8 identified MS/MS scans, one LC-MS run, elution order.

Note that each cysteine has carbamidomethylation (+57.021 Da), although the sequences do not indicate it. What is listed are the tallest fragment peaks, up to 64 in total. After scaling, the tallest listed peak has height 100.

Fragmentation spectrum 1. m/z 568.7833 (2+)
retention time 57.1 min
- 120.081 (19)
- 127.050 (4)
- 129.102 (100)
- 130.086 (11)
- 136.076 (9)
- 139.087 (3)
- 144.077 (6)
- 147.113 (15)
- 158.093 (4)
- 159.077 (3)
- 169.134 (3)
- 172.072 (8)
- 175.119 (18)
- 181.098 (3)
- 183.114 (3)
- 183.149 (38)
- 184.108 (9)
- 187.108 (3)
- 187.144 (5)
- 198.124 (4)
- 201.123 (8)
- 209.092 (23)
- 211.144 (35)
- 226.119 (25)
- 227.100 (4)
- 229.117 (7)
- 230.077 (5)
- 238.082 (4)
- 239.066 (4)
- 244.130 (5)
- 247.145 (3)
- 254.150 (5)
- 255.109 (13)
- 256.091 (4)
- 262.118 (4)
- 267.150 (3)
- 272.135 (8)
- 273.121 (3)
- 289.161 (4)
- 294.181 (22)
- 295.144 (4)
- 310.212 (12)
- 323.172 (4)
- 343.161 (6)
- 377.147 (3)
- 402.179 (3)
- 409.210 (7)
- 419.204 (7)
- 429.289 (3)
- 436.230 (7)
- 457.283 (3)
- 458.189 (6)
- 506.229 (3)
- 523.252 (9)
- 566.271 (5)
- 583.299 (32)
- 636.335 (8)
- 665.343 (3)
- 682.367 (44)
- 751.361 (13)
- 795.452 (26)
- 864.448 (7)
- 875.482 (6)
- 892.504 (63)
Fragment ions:
147.113  y_1 +K
294.181  y_2 +F
409.210  y_3 +D
523.252  y_4 +N
636.335  y_5 +I
751.361  y_6 +D
864.448  y_7 +L
172.072  b_2 +NG
273.121  b_3 +T
129.102  y_1-H2O
130.086  y_1-NH3
506.229  y_4-NH3
255.109  b_3-H2O
256.091  b_3-NH3
144.077  a_2
343.161  int(DIN)
377.147  int(NDF)
458.189  int(DIND)
120.081  F immonium
Assignment: NGTLDINDFK
Conf.: 0.99
Mass error: +1.0 ppm

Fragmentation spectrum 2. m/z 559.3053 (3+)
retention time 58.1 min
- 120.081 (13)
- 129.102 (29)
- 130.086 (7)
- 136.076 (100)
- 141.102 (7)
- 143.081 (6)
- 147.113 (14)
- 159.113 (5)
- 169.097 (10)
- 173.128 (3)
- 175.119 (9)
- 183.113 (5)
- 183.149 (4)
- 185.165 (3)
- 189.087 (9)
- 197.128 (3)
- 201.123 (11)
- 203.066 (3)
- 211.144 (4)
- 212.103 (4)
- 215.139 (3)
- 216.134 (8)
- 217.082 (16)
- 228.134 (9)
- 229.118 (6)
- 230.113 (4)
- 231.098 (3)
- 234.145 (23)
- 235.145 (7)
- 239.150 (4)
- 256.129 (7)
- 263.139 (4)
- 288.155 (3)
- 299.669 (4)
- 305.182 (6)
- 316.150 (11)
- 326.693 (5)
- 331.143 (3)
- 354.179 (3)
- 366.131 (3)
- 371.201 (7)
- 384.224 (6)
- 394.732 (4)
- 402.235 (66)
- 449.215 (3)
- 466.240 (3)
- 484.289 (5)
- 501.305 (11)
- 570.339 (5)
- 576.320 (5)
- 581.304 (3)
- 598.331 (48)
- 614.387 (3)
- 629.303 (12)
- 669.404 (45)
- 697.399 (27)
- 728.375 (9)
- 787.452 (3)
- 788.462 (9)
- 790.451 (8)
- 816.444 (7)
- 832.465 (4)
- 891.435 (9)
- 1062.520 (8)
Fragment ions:
147.113  y_1 +K
234.145  y_2 +S
305.182  y_3 +A
402.235  y_4 +P
501.305  y_5 +V
614.387  y_6 +I
816.444  y_8 +SD
371.201  b_3 +VRD
484.289  b_4 +L
598.331  b_5 +N
299.669  b_5^2
697.399  b_6 +V
1062.520  b_9 +YSD
129.102  y_1-H2O
130.086  y_1-NH3
216.134  y_2-H2O
288.155  y_3-NH3
384.224  y_4-H2O
239.150  b_2-NH3
120.081  b_2-NH3^2
354.179  b_3-NH3
581.304  b_5-NH3
570.339  a_5
669.404  a_6
141.102  int(PA-CO)
169.097  int(PA)
197.128  int(VP)
201.123  int(DL-CO)
203.066  int(SD)
229.118  int(DL)
235.145  int(VY-CO)
256.129  int(PAS)
263.139  int(VY)
316.150  int(SDI)
366.131  int(YSD)
136.076  Y immonium
Assignment: VRDLNVYSDIVPASK
Conf.: 0.99
Mass error: -0.0 ppm
Apparently also in the isolation window: GAVYVYFGSR (2+), giving y_1 175.119, b_3 228.134, y_4 466.240, y_5 629.303, y_6 728.375, y_7 891.435

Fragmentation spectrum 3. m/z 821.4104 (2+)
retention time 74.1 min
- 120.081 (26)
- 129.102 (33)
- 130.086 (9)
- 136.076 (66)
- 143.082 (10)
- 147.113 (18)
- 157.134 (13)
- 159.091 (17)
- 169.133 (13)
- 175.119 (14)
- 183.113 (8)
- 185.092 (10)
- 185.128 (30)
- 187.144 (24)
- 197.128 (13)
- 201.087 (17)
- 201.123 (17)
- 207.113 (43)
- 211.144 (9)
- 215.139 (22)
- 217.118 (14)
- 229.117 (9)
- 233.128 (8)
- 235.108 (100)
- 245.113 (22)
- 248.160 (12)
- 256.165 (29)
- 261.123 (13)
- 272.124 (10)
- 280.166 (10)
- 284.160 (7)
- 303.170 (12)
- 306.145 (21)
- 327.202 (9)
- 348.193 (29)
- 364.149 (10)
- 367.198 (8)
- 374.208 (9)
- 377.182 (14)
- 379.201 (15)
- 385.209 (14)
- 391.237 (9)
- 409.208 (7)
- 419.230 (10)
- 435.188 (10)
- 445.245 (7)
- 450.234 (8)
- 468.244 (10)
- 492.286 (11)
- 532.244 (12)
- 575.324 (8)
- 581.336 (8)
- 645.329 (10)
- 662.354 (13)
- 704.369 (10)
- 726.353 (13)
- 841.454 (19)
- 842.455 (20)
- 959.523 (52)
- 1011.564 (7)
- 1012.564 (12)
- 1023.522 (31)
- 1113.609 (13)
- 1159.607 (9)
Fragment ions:
147.113  y_1 +K
248.160  y_2 +T
379.201  y_3 +M
492.286  y_4 +I
726.353  y_6 +SM[+15.9949]
1023.522  y_9 +PSL
704.369  y_13^2
235.108  b_2 +YA
348.193  b_3 +L
419.230  b_4 +A
129.102  y_1-H2O
130.086  y_1-NH3
575.324  y_5-CH4SO
662.354  y_6-CH4SO
959.523  y_9-CH4SO
1159.607  y_11-CH4SO
207.113  a_2
391.237  a_4
256.165  int(ALA)
272.124  int(AAE)
327.202  int(ALAA)
385.209  int(LAAE)
435.188  int(SLSM[+15.9949])
532.244  int(PSLSM[+15.9949])
645.329  int(PSLSM[+15.9949]I)
136.076  Y immonium
Assignment: YALAAEPSLSM[+15.9949]IMTK
Conf.: 0.90
Mass error: -5.6 ppm

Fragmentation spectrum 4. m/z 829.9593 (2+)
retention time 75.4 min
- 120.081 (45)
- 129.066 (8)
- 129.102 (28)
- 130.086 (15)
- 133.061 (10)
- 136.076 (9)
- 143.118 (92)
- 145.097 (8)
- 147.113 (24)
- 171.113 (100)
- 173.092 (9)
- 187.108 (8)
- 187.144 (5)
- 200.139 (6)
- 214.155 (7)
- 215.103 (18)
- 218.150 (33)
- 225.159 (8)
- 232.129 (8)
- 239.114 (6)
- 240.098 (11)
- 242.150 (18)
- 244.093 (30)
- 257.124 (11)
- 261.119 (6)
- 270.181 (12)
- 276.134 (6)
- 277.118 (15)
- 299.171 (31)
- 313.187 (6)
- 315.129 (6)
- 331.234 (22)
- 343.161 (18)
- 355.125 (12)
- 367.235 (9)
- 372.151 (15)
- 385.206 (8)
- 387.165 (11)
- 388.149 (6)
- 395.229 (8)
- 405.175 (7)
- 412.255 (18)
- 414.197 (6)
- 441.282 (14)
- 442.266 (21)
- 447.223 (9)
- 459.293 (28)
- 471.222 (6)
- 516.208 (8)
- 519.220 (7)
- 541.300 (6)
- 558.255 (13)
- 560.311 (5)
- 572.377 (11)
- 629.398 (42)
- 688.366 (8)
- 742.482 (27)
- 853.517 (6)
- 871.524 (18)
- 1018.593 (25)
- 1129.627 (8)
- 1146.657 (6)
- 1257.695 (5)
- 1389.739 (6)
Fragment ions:
147.113  y_1 +K
218.150  y_2 +A
331.234  y_3 +I
459.293  y_4 +Q
572.377  y_5 +I
629.398  y_6 +G
742.482  y_7 +L
871.524  y_8 +E
1018.593  y_9 +F
1146.657  y_10 +Q
1389.739  y_12 +DQ
171.113  b_2 +AV
270.181  b_3 +V
385.206  b_4 +D
129.102  y_1-H2O
130.086  y_1-NH3
200.139  y_2-H2O
441.282  y_4-H2O
442.266  y_4-NH3
853.517  y_8-H2O
1129.627  y_10-NH3
143.118  a_2
187.108  int(VD-CO)
214.155  int(IQ-CO)
215.103  int(VD)
242.150  int(IQ)
244.093  int(DQ)
257.124  int(QQ)
276.134  int(QF)
277.118  int(FE)
299.171  int(GIQ)
313.187  int(QIA)
343.161  int(VDQ)
372.151  int(DQQ)
387.165  int(QFE-H2O)
405.175  int(QFE)
412.255  int(LGIQ)
447.223  int(FELG)
471.222  int(VDQQ)
519.220  int(DQQF)
120.081  F immonium
Assignment: AVVDQQFELGIQIAK
Conf.: 0.99
Mass error: +0.1 ppm

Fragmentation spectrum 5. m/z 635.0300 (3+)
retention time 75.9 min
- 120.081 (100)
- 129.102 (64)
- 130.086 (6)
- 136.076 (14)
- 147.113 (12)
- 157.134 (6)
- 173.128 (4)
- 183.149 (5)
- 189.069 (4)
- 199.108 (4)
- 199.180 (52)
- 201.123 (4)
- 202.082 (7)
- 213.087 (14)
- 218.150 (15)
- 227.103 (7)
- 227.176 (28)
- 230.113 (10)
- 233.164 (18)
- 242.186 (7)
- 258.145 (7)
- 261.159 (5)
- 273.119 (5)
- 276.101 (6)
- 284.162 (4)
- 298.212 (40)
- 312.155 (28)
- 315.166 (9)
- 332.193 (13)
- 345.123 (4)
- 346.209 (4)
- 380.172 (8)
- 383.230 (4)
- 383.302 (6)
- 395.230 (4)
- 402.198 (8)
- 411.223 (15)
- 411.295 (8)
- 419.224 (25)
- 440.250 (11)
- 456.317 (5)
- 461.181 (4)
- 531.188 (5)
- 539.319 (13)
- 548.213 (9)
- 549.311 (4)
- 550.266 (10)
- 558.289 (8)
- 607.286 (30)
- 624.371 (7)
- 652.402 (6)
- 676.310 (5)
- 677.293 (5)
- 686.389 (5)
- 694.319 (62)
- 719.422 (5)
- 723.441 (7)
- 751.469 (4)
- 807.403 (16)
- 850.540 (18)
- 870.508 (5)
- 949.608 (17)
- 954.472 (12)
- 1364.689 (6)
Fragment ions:
147.113  y_1 +K
218.150  y_2 +A
332.193  y_3 +N
419.224  y_4 +S
550.266  y_5 +M
607.286  y_6 +G
694.319  y_7 +S
807.403  y_8 +I
954.472  y_9 +F
1364.689  y_13
227.176  b_2 +LI
298.212  b_3 +A
411.295  b_4 +L
751.469  b_7 +KPD
850.540  b_8 +V
949.608  b_9 +V
129.102  y_1-H2O
130.086  y_1-NH3
201.123  y_2-NH3
315.166  y_3-NH3
402.198  y_4-NH3
676.310  y_7-H2O
677.293  y_7-NH3
199.180  a_2
383.302  a_4
189.069  int(GM)
202.082  int(SN)
213.087  int(PD)
233.164  int(FI-CO)
242.186  int(LK)
258.145  int(ISG)
261.159  int(FI)
273.119  int(SNA)
276.101  int(SGM)
312.155  int(PDV)
411.223  int(PDVV)
440.250  int(KPDV)
558.289  int(PDVVF)
120.081  F immonium
Assignment: LIALKPDVVFISGMSNAK
Conf.: 0.99
Mass error: +1.7 ppm

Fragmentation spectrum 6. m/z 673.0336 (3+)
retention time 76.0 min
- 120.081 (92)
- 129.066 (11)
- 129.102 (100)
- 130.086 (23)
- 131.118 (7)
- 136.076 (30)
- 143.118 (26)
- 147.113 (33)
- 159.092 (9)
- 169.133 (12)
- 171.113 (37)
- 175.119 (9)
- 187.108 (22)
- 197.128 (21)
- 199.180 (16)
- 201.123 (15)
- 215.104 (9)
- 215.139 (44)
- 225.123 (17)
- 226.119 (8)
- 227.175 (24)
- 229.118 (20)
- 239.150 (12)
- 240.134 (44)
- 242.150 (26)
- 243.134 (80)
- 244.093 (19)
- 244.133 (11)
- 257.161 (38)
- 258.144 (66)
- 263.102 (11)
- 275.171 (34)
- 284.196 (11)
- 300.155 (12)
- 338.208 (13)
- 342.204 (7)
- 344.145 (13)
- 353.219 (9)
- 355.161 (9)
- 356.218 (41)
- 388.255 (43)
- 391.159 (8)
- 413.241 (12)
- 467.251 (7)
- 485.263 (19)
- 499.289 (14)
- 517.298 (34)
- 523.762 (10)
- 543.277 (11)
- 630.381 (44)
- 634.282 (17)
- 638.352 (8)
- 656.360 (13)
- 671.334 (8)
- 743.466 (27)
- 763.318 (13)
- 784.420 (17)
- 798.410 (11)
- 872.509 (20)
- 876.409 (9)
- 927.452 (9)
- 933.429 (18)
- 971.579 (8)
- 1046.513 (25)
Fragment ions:
147.113  y_1 +K
275.171  y_2 +Q
388.255  y_3 +I
517.298  y_4 +E
630.381  y_5 +L
743.466  y_6 +I
872.509  y_7 +E
971.579  y_8 +V
171.113  b_2 +LG
284.196  b_3 +L
413.241  b_4 +E
656.360  b_6 +KD
784.420  b_7 +Q
1046.513  b_9 +FD
523.762  b_9^2
129.102  y_1-H2O
130.086  y_1-NH3
257.161  y_2-H2O
258.144  y_2-NH3
499.289  y_4-H2O
638.352  b_6-H2O
143.118  a_2
187.108  int(DV-CO)
199.180  int(IL-CO)
201.123  int(VE-CO)
215.104  int(DV)
215.139  int(LE-CO)
225.123  int(LE-H2O)
227.175  int(IL)
229.118  int(VE)
242.150  int(IQ)
243.134  int(LE)
244.093  int(DQ)
263.102  int(FD)
300.155  int(GLE)
338.208  int(EIL-H2O)
342.204  int(VEI)
344.145  int(DVE)
356.218  int(EIL)
391.159  int(DQF)
485.263  int(EILE)
120.081  F immonium
Assignment: LGLEKDQFDVEILEIQK
Conf.: 0.99
Mass error: +0.5 ppm

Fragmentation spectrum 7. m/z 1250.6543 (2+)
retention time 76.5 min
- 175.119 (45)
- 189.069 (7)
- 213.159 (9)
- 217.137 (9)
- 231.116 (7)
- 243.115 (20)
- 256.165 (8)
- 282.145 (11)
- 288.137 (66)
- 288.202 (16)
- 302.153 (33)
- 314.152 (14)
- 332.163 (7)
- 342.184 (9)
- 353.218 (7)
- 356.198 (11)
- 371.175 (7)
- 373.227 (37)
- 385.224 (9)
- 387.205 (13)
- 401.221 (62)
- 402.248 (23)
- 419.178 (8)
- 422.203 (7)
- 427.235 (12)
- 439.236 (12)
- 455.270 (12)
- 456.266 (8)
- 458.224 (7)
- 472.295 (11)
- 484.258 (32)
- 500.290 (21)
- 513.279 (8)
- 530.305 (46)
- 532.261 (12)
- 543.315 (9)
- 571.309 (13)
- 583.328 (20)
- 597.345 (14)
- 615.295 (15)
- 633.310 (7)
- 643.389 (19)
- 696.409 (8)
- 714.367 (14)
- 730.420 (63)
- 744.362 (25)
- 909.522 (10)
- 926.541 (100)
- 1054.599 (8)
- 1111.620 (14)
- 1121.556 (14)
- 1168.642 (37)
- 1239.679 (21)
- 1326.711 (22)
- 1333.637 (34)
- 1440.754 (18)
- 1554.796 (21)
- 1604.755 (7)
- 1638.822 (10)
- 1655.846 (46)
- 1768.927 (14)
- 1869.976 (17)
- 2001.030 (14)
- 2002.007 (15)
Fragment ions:
175.119  y_1 +R
288.202  y_2 +I
402.248  y_3 +N
530.305  y_4 +Q
643.389  y_5 +I
730.420  y_6 +S
926.541  y_8 +PV
1054.599  y_9 +Q
1111.620  y_10 +G
1168.642  y_11 +G
1239.679  y_12 +A
1326.711  y_13 +S
1440.754  y_14 +N
1554.796  y_15 +N
1655.846  y_16 +T
1768.927  y_17 +I
1869.976  y_18 +T
2001.030  y_19 +M
288.137  b_3 +VGM
401.221  b_4 +I
500.290  b_5 +V
513.279  y_4-NH3
909.522  y_8-NH3
1638.822  y_16-NH3
714.367  b_7-H2O
373.227  a_4
472.295  a_5
189.069  int(GM)
213.159  int(IV)
231.116  int(VM)
302.153  int(GMI)
314.152  int(VMT-H2O)
332.163  int(VMT)
Assignment: VGMIVMTITNNSAGGQPVSIQNIR
Conf.: 0.99
Mass error: +0.1 ppm

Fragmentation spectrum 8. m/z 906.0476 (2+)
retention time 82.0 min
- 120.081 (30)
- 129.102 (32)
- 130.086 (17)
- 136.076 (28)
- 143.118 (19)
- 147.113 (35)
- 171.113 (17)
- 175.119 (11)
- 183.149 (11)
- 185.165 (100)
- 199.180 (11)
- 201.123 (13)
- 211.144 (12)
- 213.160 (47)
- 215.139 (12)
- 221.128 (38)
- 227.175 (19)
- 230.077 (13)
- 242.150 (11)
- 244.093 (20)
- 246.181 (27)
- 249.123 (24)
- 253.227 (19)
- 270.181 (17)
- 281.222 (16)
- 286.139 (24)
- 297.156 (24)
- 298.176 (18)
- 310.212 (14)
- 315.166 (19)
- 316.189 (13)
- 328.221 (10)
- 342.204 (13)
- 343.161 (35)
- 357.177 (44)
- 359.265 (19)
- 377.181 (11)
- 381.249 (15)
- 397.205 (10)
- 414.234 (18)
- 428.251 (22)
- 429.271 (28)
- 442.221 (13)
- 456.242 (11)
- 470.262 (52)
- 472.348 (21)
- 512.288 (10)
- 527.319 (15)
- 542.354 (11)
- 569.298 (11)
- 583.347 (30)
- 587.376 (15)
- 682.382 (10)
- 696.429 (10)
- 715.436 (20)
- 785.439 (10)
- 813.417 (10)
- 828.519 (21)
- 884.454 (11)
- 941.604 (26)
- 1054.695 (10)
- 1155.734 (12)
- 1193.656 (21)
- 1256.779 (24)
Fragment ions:
147.113  y_1 +K
246.181  y_2 +V
359.265  y_3 +I
472.348  y_4 +I
587.376  y_5 +D
715.436  y_6 +Q
828.519  y_7 +I
941.604  y_8 +L
1054.695  y_9 +I
1155.734  y_10 +T
1256.779  y_11 +T
213.160  b_2 +VL
270.181  b_3 +G
129.102  y_1-H2O
130.086  y_1-NH3
185.165  a_2
230.077  int(GDG)
286.139  int(LGD)
298.176  int(ITT-H2O)
310.212  int(TIL-H2O)
316.189  int(ITT)
328.221  int(TIL)
342.204  int(DII)
343.161  int(LGDG)
357.177  int(IQD)
429.271  int(ITTI)
470.262  int(LIQD)
Assignment: VLGDGITTILIQDIIVK
Conf.: 0.99
Mass error: -0.5 ppm

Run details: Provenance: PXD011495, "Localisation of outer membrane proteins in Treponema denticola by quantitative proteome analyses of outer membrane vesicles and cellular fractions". The origin of the sample is Treponema denticola ATCC 35405. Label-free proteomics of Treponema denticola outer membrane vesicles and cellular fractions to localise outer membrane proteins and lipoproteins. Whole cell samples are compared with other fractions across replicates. Sample details: strain: ATCC 35405. Enzyme used for proteolysis: trypsin. Mass spectrometer: Q Exactive.